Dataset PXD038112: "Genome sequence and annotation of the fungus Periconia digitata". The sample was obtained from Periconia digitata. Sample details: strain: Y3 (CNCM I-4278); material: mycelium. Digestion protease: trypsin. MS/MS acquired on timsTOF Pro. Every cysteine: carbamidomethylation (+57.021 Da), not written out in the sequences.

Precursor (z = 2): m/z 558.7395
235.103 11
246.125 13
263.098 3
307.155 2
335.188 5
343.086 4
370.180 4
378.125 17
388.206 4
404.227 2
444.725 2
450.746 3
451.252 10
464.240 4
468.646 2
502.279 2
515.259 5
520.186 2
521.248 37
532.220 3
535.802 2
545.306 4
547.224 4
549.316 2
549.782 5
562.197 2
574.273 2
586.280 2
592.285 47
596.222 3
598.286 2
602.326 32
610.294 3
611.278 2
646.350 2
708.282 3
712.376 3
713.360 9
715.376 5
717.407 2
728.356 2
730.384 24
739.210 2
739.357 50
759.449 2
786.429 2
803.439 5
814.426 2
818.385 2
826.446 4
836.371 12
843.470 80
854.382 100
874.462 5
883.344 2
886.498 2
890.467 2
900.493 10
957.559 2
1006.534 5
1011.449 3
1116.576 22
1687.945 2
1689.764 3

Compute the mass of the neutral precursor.
Neutral mass = 2 × (m/z − 1.00728) = 1115.464 Da.

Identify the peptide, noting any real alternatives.
DFDFAGETSK (almost certain, 99%)

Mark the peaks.
a2 = 235.103 | b2 = 263.098 | y3 = 335.188 | y7^2 = 370.180 | b3 = 378.125 | y4 = 464.240 | y5 = 521.248 | y6-H2O = 574.273 | y6 = 592.285 | b5 = 596.222 | y7 = 739.357 | y8-H2O = 836.371 | y8 = 854.382 | b8 = 883.344

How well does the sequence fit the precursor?
Error -11.3 ppm vs. calculated m/z 558.7458.

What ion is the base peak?
m/z 854.382: y8, the last 8 residues (DFAGETSK), charge 1+.

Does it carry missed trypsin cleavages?
None were missed.